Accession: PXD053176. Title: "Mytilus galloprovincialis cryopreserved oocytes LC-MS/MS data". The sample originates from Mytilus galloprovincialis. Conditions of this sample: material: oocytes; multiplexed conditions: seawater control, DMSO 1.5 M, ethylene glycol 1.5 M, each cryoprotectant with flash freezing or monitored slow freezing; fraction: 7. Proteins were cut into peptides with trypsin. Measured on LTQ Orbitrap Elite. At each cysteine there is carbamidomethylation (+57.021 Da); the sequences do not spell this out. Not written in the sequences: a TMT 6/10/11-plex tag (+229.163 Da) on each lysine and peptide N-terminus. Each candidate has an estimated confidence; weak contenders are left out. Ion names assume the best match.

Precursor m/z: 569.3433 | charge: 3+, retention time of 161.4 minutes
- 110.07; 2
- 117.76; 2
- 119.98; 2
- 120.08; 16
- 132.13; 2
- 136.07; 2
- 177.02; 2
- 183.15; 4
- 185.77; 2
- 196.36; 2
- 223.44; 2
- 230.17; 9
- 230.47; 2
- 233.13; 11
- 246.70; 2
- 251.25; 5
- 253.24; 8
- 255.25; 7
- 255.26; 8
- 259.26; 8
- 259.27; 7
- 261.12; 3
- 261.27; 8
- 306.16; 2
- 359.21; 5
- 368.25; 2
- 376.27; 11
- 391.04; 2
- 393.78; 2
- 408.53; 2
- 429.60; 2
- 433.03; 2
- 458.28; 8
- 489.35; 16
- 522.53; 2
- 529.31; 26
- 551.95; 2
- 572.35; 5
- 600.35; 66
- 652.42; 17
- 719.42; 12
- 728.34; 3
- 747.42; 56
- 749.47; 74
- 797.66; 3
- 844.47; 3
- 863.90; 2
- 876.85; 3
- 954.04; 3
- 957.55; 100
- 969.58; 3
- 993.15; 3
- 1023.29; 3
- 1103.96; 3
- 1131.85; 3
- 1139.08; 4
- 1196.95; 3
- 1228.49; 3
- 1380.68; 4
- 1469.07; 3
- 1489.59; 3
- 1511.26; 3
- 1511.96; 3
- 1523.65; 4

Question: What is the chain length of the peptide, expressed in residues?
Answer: 11 residues.

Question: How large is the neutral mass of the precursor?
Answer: It comes to 1705.008 Da, via (m/z − 1.00728) × 3.

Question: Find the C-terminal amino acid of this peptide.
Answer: Lysine, written K.

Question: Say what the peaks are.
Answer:
  120.08 immonium F
  136.07 immonium Y
  230.17 tag ion
  233.13 int PY-28
  261.12 int PY
  359.21 b1
  376.27 y1
  458.28 b2
  489.35 y2
  529.31 b3
  572.35 a4
  600.35 b4
  652.42 y3
  719.42 a5
  747.42 b5
  749.47 y4
  844.47 b6
  957.55 b7

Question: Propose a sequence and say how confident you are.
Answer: EVAAFPLPYLK
Assignment confidence: confident

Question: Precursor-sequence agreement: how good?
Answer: Error -8.2 ppm vs. calculated m/z 569.3480.

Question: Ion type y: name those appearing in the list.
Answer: y1, y2, y3 and y4.

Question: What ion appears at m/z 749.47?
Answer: Ion y4 is the peak at m/z 749.47: the last 4 residues (PYLK), charge 1+.

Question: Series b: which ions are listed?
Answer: b1, b2, b3, b4, b5, b6 and b7.